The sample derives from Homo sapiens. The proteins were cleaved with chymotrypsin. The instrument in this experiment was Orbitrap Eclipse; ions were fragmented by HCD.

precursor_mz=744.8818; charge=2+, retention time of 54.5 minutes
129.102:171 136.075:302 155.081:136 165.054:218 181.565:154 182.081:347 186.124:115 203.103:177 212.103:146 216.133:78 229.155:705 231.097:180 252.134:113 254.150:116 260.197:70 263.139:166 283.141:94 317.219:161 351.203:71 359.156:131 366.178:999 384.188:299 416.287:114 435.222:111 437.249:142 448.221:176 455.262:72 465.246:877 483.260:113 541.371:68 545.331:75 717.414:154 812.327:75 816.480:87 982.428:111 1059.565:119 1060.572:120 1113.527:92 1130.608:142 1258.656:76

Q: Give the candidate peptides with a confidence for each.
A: TEQADQVTAEVGKL
How sure: confident

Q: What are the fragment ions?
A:
- a2, 203.103
- b2, 231.097
- y2, 260.197
- y3, 317.219
- b3, 359.156
- y4, 416.287
- y5, 545.331
- y7, 717.414
- y8, 816.480
- y10, 1059.565
- y10 13C, 1060.572
- y11, 1130.608
- y12, 1258.656

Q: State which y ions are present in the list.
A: y2, y3, y4, y5, y7, y8, y10, y11 and y12.

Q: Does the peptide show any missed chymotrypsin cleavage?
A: No, none.

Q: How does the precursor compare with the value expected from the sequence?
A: The theoretical m/z is 744.8807, which gives an error of +1.5 ppm.

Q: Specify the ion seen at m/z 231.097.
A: The peak at m/z 231.097 comes from b2, that is, the first 2 residues (TE), charge 1+.